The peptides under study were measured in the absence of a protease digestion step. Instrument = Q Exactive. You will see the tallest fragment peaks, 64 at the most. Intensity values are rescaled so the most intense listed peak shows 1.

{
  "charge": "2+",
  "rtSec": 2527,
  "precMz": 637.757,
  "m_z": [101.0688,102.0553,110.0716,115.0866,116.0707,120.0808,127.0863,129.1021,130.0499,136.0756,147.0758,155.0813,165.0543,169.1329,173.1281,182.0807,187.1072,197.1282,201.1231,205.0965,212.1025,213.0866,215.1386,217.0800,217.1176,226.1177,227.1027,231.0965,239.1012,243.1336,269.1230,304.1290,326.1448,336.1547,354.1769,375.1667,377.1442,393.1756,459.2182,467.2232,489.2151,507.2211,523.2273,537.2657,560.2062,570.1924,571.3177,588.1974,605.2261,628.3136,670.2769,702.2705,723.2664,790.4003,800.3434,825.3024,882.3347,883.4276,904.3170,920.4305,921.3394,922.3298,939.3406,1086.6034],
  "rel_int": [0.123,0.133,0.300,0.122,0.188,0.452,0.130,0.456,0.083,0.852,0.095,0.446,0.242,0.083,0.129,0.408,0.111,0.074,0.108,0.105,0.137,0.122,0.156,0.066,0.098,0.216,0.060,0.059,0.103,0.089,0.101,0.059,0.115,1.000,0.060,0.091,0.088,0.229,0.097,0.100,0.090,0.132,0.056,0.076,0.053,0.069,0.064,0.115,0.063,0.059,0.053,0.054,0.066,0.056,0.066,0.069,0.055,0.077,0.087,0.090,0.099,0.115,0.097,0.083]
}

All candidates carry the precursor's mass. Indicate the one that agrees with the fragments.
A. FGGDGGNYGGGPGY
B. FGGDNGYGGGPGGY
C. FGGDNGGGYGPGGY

Which one? A, FGGDGGNYGGGPGY.

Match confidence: very high
Fragment annotation: 182.08: y_1, 239.10: y_2, 336.15: y_3, 393.18: y_4, 507.22: y_6, 670.28: y_7, 205.10: b_2, 377.14: b_4, 605.23: b_7, 825.30: b_9, 882.33: b_10, 375.17: y_4-H2O, 588.20: b_7-NH3, 921.34: b_11-H2O, 922.33: b_11-NH3, 127.09: internal GP-CO, 155.08: internal GP, 212.10: internal GGP, 269.12: internal GGGP, 120.08: imm(F), 136.08: imm(Y)